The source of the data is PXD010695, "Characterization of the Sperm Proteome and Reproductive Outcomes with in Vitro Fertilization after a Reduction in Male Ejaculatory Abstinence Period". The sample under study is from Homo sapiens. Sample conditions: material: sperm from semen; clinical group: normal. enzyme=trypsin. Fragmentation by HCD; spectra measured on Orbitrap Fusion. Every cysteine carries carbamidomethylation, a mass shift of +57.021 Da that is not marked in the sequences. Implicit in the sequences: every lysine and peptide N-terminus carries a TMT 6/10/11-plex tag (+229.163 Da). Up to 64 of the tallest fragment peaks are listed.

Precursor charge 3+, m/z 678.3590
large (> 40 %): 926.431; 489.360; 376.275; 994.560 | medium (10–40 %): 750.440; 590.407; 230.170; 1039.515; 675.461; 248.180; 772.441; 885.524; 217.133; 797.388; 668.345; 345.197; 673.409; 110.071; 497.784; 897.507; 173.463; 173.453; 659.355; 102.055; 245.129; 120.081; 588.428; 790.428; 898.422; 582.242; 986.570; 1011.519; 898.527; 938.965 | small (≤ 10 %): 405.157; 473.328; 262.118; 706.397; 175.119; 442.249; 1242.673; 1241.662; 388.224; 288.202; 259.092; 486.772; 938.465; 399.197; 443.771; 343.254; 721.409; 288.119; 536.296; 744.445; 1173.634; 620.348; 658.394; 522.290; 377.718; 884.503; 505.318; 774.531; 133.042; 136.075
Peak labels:
102.06  immonium E
120.08  immonium F
133.04  immonium C(cam)
217.13  internal PF-CO
230.17  whole tag
245.13  internal PF
259.09  internal EE
345.20  b1
376.28  y1
405.16  internal PFC
442.25  b2
489.36  y2
497.78  y6(2+)
582.24  internal PPEEE
590.41  y3
668.35  b4
750.44  y4
797.39  b5
897.51  y5
926.43  b6
994.56  y6
1011.52  a7
1039.52  b7
Shortlist:
- DPPEEEIPFCTLK, very high
Mods: only the fixed ones
Monoisotopic mass: 2032.0593 Da
Precursor mass error: -2.0 ppm
Intensity explained: 60%
Bond coverage: 11 of 12
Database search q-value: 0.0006
From protein: Ubiquitin-like modifier-activating enzyme 6 (UBA6, A0AVT1)
Residues: 616-628
Organism: Homo sapiens
Observed mass: 2032.055 Da
Order not fixed by the main ion series: P3-E4